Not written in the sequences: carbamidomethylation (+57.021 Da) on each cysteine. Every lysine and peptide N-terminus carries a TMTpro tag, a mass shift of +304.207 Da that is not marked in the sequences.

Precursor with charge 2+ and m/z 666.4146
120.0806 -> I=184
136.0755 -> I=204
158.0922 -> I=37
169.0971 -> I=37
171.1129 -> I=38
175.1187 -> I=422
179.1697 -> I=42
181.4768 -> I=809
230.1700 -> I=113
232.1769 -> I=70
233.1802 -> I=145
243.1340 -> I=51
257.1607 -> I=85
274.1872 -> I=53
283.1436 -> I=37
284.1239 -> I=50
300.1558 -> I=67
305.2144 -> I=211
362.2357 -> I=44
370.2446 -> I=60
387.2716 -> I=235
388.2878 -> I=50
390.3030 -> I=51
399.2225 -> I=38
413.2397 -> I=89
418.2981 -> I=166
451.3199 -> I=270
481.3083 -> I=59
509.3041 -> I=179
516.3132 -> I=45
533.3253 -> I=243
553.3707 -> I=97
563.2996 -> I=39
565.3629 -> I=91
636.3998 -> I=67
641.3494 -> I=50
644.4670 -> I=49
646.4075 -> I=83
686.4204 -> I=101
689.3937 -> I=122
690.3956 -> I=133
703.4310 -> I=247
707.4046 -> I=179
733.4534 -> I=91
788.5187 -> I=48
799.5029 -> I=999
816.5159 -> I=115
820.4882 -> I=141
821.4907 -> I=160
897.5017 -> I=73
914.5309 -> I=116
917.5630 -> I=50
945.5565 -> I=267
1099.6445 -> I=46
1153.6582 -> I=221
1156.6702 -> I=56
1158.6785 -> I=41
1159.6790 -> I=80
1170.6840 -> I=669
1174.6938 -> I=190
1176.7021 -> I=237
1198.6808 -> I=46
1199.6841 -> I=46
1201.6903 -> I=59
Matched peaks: y1 +R (175.1187) | y2 +V (274.1872) | y3 +L (387.2716) | y4 +E (516.3132) | y6 +GL (686.4204) | y7 +I (799.5029) | y8 +D (914.5309) | b1 +L (418.2981) | b2 +D (533.3253) | b3 +I (646.4075) | b4 +G (703.4310) | b5 +L (816.5159) | b6 +E (945.5565) | y1-NH3 (158.0922) | y2-NH3 (257.1607) | y3-NH3 (370.2446) | y8-NH3 (897.5017) | a1 (390.3030) | a5 (788.5187) | a6 (917.5630) | GLE internal (300.1558) | DIGL internal (399.2225) | IGLE internal (413.2397) | tag ion (305.2144)
Top hit: LDIGLELVR
Reliability: near certain
Modified residues: only the fixed ones
Formula: C54[13C]7H107N13[15N]2O17
Calculated mass: 1330.8145 Da
Explained intensity: 42%
Bonds covered: 8 of 8
Source protein: Tudor and KH domain-containing protein (Tdrkh, Q80VL1)
Taxon: Mus musculus
Neutral mass: 1330.815 Da
Order not fixed by the main ion series: none

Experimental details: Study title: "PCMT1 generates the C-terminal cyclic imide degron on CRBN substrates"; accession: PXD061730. Organisms in this study: Homo sapiens and Mus musculus. The study tests whether the enzyme PCMT1 forms the C-terminal cyclic imide degron recognised by cereblon (CRBN), and how PCMT1 and CRBN regulate substrates such as GLUL and PPA1. The deposited runs are high-pH fractions of one TMT-multiplexed proteome of hippocampus from wild-type and Crbn knockout mice, with 4 mice per genotype. The protein sample was treated with trypsin for digestion. Mass spectrometer Orbitrap Eclipse, fragmentation HCD.